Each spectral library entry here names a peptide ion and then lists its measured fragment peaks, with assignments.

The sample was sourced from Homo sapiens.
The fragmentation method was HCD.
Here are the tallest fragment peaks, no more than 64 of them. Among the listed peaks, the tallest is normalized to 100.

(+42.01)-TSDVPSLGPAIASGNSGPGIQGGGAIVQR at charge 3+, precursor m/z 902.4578
-----
(1625.8148,13%) <y18>
(1554.7911,11%) <y17>
(1467.7671,7%)
(1297.6954,6%)
(1296.6755,9%)
(1209.6544,14%) <y13>
(1152.6396,21%) <y12>
(1131.5962,32%) <y25^2+ isotope>
(1131.0946,19%) <y25^2+>
(1122.5876,7%) <y25-NH3^2+>
(1055.5892,6%) <y11>
(998.5692,6%) <y10>
(983.0124,6%)
(954.5042,5%)
(885.4824,40%) <y9>
(868.4562,13%) <y9-NH3>
(867.4717,5%)
(757.4246,64%) <y8>
(707.4034,5%)
(700.4020,15%) <y7>
(677.2342,6%)
(643.3857,9%) <y6>
(636.3648,15%)
(608.3704,7%)
(586.3644,5%) <y5>
(576.8229,12%) <y12^2+>
(523.2819,9%) <int. PSLGPA>
(515.3262,15%) <y4>
(505.2709,6%)
(445.1887,35%) <b4>
(440.2079,10%)
(434.2387,7%)
(417.1948,25%) <a4>
(402.2421,29%) <y3>
(399.1841,8%) <int. SDVP>
(381.1720,6%)
(369.1732,17%)
(355.1946,5%) <int. PSLG>
(351.1628,14%)
(346.1212,100%) <b3>
(339.1994,5%) <int. LGPA>
(328.1109,77%) <b3-H2O>
(311.2041,6%)
(310.1004,42%)
(303.1738,19%) <y2>
(302.1320,6%) <int. SDV>
(300.1167,5%)
(282.1057,10%)
(280.1634,6%)
(274.1375,5%)
(256.1262,10%)
(238.1161,5%)
(226.1163,6%) <int. GPA>
(213.0851,8%) <b2-H2O>
(203.0644,28%) <int. SD>
(195.0746,14%)
(185.0903,15%) <int. PS>
(175.1174,15%) <y1>
(169.0958,5%) <int. PA>
(167.0800,7%) <int. PS-H2O>
(155.0801,8%) <int. GP>
(144.0642,55%) <b1>
(127.0857,5%) <int. GP-CO>
(116.0698,10%) <a1>
-----
Assignment confidence: very high, 99%

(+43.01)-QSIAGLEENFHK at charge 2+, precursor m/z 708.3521
-----
(1327.4724,6%)
(1244.6326,20%) <y11>
(1229.5980,7%)
(1157.5946,14%) <y10>
(1044.5095,70%) <y9>
(1027.4893,9%) <y9-NH3>
(973.4740,61%) <y8>
(956.4460,9%) <y8-NH3>
(916.4398,9%)
(898.4026,17%)
(827.3688,11%)
(803.3668,21%) <y6>
(799.3739,11%)
(785.3574,9%) <y6-H2O>
(749.9649,6%)
(702.3770,8%)
(674.3242,13%) <y5>
(656.3118,11%) <y5-H2O>
(644.3629,9%)
(545.2828,26%) <y4>
(443.2261,8%) <b4>
(431.2391,16%) <y3>
(429.1964,8%) <int. GLEE>
(374.1453,18%)
(372.1900,16%) <b3>
(355.1611,13%) <b3-NH3>
(354.1766,35%) <b3-H2O>
(344.1923,7%) <a3>
(337.1516,7%)
(329.1817,9%) <int. SIAG>
(327.1663,32%)
(326.1824,18%)
(311.1711,7%)
(309.1554,20%)
(285.1345,11%) <int. FH>
(284.1718,37%) <y2>
(266.1611,21%) <y2-H2O>
(259.1034,70%) <b2>
(258.1441,7%)
(248.1028,6%)
(242.1494,9%) <int. IAG>
(242.0769,26%) <b2-NH3>
(241.0928,100%) <b2-H2O>
(228.1129,7%)
(224.0663,28%)
(216.0974,11%)
(214.0817,8%)
(201.1234,7%) <int. SI>
(197.0553,13%)
(175.1189,11%)
(173.1282,14%) <int. SI-CO>
(172.0714,66%) <b1>
(171.1124,10%) <int. GL>
(171.0762,7%)
(156.0767,8%)
(147.1126,28%) <y1>
(144.0766,22%) <a1>
(143.1174,9%) <int. GL-CO>
(136.0754,9%)
(130.0858,10%) <y1-NH3>
(129.1022,17%) <y1-H2O>
(129.0656,8%) <int. AG>
(127.0864,6%)
(120.0807,21%) <immonium F>
-----
Assignment confidence: very high, 99%